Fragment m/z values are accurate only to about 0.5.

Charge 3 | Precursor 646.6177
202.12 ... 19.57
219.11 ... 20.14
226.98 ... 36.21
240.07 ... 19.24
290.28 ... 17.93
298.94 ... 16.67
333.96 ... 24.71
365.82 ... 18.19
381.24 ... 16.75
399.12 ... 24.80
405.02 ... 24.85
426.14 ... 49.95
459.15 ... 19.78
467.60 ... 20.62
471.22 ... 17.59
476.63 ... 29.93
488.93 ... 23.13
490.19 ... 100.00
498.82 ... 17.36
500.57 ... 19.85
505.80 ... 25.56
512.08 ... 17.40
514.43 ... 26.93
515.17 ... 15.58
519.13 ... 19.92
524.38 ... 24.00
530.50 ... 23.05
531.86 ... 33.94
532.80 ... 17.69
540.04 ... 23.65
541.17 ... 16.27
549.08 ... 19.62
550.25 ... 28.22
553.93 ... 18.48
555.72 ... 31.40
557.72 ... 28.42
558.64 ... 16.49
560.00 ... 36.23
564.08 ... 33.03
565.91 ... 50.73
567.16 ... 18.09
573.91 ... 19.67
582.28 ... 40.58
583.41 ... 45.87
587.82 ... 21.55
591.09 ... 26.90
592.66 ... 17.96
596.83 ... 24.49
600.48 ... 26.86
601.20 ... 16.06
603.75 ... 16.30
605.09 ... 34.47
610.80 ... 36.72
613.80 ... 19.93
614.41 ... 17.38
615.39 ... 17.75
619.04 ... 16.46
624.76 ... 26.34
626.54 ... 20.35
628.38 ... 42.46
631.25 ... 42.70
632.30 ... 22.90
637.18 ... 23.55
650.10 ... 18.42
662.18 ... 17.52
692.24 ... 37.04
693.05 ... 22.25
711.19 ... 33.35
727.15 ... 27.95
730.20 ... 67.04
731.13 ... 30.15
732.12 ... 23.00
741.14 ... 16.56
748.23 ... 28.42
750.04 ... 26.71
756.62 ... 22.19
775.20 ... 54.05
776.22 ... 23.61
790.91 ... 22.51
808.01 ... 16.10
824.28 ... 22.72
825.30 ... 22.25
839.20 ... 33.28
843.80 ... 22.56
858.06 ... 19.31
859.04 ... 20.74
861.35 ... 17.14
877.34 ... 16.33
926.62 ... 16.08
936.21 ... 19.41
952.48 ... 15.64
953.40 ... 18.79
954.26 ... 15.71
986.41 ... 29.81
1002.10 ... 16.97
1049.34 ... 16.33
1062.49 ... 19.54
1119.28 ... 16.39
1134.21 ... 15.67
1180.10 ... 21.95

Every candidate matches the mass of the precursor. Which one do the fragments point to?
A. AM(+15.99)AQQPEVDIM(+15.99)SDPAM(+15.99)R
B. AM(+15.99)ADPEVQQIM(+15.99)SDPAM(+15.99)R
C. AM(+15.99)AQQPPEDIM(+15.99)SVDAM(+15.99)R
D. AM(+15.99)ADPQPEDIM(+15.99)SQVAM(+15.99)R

Candidate B: AM(+15.99)ADPEVQQIM(+15.99)SDPAM(+15.99)R. Matching the b and y ions to the spectrum gives 11 for A, 15 for B, 4 for C and 5 for D.

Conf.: 0.99
Peak assignments:
219.11  b2
405.02  b4
476.63  y8^2
490.19  y4
550.25  b10^2
605.09  y5 or y10^2
631.25  b6
632.30  b6 iso1
692.24  y6
730.20  b7
731.13  b7 iso1
839.20  y7
986.41  b9